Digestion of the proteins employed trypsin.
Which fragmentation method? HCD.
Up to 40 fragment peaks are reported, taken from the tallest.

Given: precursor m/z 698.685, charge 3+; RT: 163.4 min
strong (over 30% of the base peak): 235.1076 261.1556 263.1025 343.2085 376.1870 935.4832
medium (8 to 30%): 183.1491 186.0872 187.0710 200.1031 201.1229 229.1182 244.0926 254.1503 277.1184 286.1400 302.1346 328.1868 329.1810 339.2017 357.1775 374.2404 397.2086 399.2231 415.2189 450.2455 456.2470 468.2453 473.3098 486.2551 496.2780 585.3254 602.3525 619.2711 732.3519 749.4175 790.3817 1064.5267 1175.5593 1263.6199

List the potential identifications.
#1 DFLAGDIVAQEGEFEVLNK	near certain, 99%

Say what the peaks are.
235.1076: a2+, 263.1025: b2+, 935.4832: y8+, 376.1870: b3+, 261.1556: y2+, 357.1775: internal LAGD, 1263.6199: y11+, 374.2404: y3+, 1064.5267: y9+, 749.4175: y6+, 619.2711: b6+, 585.3254: y5-NH3+, 201.1229: internal DI-CO, 1175.5593: y10-NH3+, 244.0926: internal AGD, 328.1868: internal DIV, 468.2453: y8++, 286.1400: internal GDI, 602.3525: y5+, 229.1182: internal DI, 473.3098: y4+, 200.1031: internal AQ, 277.1184: internal EF, 399.2231: internal DIVA, 732.3519: b7+, 187.0710: internal EG, 456.2470: internal EVLN

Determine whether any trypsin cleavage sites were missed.
It has none.

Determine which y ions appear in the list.
y2, y3, y4, y5, y6, y8, y9 and y11.